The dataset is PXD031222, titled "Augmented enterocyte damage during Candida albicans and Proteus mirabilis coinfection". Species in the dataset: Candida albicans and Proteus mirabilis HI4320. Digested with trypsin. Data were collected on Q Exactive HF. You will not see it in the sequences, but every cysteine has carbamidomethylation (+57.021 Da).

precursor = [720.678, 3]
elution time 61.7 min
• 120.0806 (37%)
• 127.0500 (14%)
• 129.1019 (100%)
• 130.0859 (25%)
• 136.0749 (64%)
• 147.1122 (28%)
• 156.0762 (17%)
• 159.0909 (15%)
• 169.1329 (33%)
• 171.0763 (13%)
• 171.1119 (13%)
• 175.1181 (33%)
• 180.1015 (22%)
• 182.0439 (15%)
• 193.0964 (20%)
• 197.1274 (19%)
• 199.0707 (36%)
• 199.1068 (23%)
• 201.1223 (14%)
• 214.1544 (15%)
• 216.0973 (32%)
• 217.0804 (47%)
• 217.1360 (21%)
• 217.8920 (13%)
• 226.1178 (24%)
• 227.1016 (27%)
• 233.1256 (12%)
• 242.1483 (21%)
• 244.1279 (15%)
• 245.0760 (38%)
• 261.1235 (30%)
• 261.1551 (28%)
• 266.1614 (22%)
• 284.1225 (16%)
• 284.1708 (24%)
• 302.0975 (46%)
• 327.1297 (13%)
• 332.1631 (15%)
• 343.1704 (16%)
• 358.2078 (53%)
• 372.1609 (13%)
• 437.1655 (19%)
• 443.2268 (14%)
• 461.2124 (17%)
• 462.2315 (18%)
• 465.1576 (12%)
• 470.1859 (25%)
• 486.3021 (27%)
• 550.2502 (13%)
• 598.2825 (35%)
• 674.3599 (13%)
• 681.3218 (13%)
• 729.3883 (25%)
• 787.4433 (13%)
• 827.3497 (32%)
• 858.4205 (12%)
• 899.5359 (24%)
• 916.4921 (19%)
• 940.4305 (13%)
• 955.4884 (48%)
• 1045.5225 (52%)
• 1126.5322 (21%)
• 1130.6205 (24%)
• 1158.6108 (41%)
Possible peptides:
* N(+0.98)EGYLQSQLGNPEGADKPNK [0.98]
Modified residues: deamidation on N1; Formula: C91H142N26O35; Source protein: Fructose-bisphosphate aldolase (fbaA, B4EUH9); Location: 307-326
Matched peaks:
y1-H2O: 129.1019
y1-NH3: 130.0859
imm(Y): 136.0749
y1: 147.1122
a2: 217.0804
y2-NH3: 244.1279
b2: 245.0760
y2: 261.1551
int(PEG): 284.1225
b3: 302.0975
y3: 358.2078
a4: 437.1655
int(GYLQ): 462.2315
b4: 465.1576
int(PEGAD): 470.1859
y4: 486.3021
int(PEGADK): 598.2825
y7: 729.3883
y9: 955.4884